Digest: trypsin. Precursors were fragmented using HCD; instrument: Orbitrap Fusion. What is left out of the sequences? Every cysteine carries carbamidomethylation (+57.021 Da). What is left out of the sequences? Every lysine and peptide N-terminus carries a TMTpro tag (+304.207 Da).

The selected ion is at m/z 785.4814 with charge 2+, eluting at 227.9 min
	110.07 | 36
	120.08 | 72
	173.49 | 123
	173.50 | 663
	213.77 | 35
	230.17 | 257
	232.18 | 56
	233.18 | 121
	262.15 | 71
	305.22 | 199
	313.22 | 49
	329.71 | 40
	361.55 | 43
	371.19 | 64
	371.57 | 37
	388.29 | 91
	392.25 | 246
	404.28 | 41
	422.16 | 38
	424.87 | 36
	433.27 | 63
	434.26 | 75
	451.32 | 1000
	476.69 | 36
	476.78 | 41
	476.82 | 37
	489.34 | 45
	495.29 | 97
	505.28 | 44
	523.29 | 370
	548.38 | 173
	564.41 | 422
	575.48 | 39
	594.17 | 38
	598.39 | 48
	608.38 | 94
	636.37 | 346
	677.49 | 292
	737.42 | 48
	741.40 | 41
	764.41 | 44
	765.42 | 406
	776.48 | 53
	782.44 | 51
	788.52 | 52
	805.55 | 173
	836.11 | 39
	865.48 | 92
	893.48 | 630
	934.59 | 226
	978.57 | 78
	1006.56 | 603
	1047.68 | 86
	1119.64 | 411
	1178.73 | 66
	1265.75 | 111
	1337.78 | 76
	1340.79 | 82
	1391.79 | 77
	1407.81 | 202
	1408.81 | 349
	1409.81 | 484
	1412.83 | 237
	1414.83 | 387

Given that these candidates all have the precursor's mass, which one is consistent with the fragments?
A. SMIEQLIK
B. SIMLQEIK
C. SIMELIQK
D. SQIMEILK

Final answer: A, SMIEQLIK.

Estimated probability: 99%
Ions assigned:
ion	m/z
tag ion	305.22
internal IEQ	371.19
b1	392.25
y1	451.32
a2	495.29
b2-H2O	505.28
b2	523.29
y2	564.41
a3	608.38
b3	636.37
y3	677.49
a4	737.42
b4	765.42
p-H2O^2	776.48
y4-NH3	788.52
y4	805.55
a5	865.48
b5	893.48
y5	934.59
a6	978.57
b6	1006.56
y6	1047.68
b7	1119.64